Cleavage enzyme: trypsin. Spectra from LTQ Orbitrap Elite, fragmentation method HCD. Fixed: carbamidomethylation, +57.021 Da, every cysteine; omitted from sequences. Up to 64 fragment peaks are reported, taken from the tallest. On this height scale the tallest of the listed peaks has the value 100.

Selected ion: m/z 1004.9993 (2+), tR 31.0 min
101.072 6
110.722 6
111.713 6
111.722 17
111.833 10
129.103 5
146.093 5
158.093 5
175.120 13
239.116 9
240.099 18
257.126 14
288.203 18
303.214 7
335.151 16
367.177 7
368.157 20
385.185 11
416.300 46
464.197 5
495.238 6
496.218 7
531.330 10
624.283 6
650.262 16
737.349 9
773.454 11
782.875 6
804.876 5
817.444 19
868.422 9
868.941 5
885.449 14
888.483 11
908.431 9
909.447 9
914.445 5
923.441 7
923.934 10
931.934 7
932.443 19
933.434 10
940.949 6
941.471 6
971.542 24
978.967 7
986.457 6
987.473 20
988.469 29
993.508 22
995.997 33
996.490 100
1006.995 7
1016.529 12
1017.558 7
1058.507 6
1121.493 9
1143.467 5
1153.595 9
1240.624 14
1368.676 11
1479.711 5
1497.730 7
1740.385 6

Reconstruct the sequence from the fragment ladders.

The neutral mass is 2007.984 Da for the 2+ precursor at m/z 1004.9993.

y ladder, read from the C-terminal end, beginning with water plus a proton (19.018):
y2 303.214: +284.196 = a gap (could be K + R, in either order)
y3 416.300: +113.086 = L/I
y4 531.330: +115.030 = D
y6 773.454: +242.124 = a gap (could be E + L/I, or K + N, in either order)
y7 888.483: +115.029 = D
y8 1016.529: +128.046 = Q
y9 1153.595: +137.066 = H
y10 1240.624: +87.029 = S
y11 1368.676: +128.052 = Q
Gap between the last y ion and the whole peptide (MH+): 640.32 = a gap of unknown composition

Start at 1.007 (a proton) and follow the b series from the N-terminus:
b2 257.126: +256.119 = perhaps Q + Q
b3 385.185: +128.059 = Q
b ion 1121.493: +736.308 = a gap of unknown composition

Across the two ladders, b 385.185 to the complement of y 1368.676: 256.14 = a gap (could be K + Q, in either order)

Reading, N- to C-terminus: <gap 256.119>Q<gap 256.14>QSHQD<gap 242.124>DL<gap 284.196> (unresolved stretches are given as masses). L is written for L/I.

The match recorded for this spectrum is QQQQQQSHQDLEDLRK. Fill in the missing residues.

256.119 Da is QQ, whose residues add up to 256.117.
256.14 Da is QQ, whose residues add up to 256.117.
242.124 Da is LE, whose residues add up to 242.127.
284.196 Da is RK, whose residues add up to 284.196.
Whole peptide: calculated 2007.972 Da, measured 2007.984.

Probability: 0.99
Peak assignments: 303.214 = y2, 416.300 = y3, 531.330 = y4, 773.454 = y6, 888.483 = y7, 1016.529 = y8, 1153.595 = y9, 1240.624 = y10, 1368.676 = y11, 940.949 = y15++, 257.126 = b2, 385.185 = b3, 1121.493 = b9, 931.934 = b15++, 129.103 = y1-H2O, 1479.711 = y12-NH3, 868.422 = y14-NH3++, 932.443 = y15-NH3++, 239.116 = b2-H2O, 240.099 = b2-NH3, 367.177 = b3-H2O, 368.157 = b3-NH3, 495.238 = b4-H2O, 496.218 = b4-NH3, 624.283 = b5-NH3, 923.441 = b15-NH3++, 101.072 = a1, 995.997 = parent-H2O++, 996.490 = parent-NH3++